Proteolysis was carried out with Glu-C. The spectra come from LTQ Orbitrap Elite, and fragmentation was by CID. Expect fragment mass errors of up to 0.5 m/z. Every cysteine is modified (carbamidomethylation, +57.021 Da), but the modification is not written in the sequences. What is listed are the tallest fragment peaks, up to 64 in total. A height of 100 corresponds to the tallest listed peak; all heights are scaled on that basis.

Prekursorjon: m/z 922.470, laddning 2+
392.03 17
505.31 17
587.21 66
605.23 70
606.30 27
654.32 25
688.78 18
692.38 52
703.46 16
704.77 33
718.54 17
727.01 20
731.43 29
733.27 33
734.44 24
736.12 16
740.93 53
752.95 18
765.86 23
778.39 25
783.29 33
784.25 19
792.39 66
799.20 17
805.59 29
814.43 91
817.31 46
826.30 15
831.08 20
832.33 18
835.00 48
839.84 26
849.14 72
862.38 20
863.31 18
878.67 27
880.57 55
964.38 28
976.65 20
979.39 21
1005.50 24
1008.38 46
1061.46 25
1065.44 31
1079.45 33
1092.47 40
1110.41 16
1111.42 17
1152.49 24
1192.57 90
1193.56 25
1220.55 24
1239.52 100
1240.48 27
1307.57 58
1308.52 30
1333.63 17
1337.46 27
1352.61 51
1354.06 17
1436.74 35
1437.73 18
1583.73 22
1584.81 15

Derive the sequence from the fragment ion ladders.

Precursor at m/z 922.470 and 2+, hence neutral mass 1842.925 Da.

y series read C-terminus first; origin at water plus a proton (19.018):
y? 964.38: +945.36 = a gap of unknown composition
y? 1065.44: +101.06 = T
y? 1152.49: +87.05 = S
y? 1239.52: +87.03 = S
y? 1352.61: +113.09 = L/I
Mass difference, last y ion to MH+: 491.32 = a gap of unknown composition

b series, read from the N-terminus, beginning at a proton (1.007):
b? 605.23: +604.22 = a gap of unknown composition
b? 692.38: +87.15 = S
b? 1008.38: +316.00 = a gap, perhaps C(+57.02) + R
b? 1079.45: +71.07 = A
b? 1192.57: +113.12 = L/I
b? 1307.57: +115.00 = D
b? 1436.74: +129.17 = E
b? 1583.73: +146.99 = F
Last b -> MH+ - H2O (whole peptide): 242.19 = a gap, perhaps E + L/I, or K/Q + N

The complement of y 964.38 lies 127.82 from b 1008.38: K/Q

These singly charged ions give only part of the sequence: [491.32]LSST(K/Q)ALDEF[242.19]. Mass does not tell L from I, so L stands for either.

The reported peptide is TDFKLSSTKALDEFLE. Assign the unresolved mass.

TDFK accounts for the 491.32 gap (calc. 491.238).
LE accounts for the 242.19 gap (calc. 242.127).
Total: 1842.925 Da calculated, 1842.925 Da from the precursor.

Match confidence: 0.99
Identified fragments:
587.21: b5-H2O+
605.23: b5+
606.30: b5+ M+1
654.32: b12++
692.38: b6+
740.93: y13++
792.39: b14++
814.43: y14++
849.14: b15++
862.38: b8-H2O+
964.38: y8+
1008.38: b9+
1061.46: b10-H2O+
1065.44: y9+
1079.45: b10+
1152.49: y10+
1192.57: b11+
1193.56: b11+ M+1
1239.52: y11+
1240.48: y11+ M+1
1307.57: b12+
1308.52: b12+ M+1
1352.61: y12+
1436.74: b13+
1437.73: b13+ M+1
1583.73: b14+
1584.81: b14+ M+1